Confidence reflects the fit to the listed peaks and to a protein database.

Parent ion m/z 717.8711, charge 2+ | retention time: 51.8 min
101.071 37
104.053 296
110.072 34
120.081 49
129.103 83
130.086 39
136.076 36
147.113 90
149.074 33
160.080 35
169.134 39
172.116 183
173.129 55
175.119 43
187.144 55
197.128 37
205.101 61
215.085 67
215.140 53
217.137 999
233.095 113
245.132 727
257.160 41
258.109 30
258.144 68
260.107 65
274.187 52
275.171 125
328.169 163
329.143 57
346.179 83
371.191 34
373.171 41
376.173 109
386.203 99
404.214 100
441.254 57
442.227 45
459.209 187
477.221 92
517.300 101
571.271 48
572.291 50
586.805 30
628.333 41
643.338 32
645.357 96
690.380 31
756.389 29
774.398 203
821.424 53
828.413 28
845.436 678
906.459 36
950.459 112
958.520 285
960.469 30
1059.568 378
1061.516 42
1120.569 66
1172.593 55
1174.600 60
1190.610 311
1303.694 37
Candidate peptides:
1. MLMTIAEQLEQK (prob. 0.99)
Modified residues: none | Chemical formula: C61H107N15O20S2 | Calculated monoisotopic mass: 1433.7258 Da | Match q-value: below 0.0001 | Neutral mass: 1433.728 Da | Order taken from the database: none
Interpreted peaks: imm(Q) = 101.07, imm(M) = 104.05, y1-H2O = 129.10, y1-NH3 = 130.09, y1 = 147.11, int(TI-CO) = 187.14, int(TI-H2O) = 197.13, int(MT-CO) = 205.10, int(MT-H2O) = 215.09, int(TI) = 215.14, a2 = 217.14, int(MT) = 233.10, b2 = 245.13, y2-H2O = 257.16, int(EQ) = 258.11, y2-NH3 = 258.14, y2 = 275.17, int(LMT-H2O) = 328.17, int(AEQ) = 329.14, int(LMT) = 346.18, int(EQL) = 371.19, b3 = 376.17, y3-H2O = 386.20, y3 = 404.21, int(IAEQ) = 442.23, b4-H2O = 459.21, b4 = 477.22, y4 = 517.30, b5-H2O = 572.29, y10-H2O++ = 586.81, y5-NH3 = 628.33, y5 = 645.36, y6-H2O = 756.39, y6 = 774.40, y7-NH3 = 828.41, y7 = 845.44, y8 = 958.52, y9 = 1059.57, y10-H2O = 1172.59, y10 = 1190.61, y11 = 1303.69

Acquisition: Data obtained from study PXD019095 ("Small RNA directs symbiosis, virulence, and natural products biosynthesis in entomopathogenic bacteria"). organism=Photorhabdus laumondii. Digestion was done with trypsin. Tandem mass spectra were obtained on Q Exactive.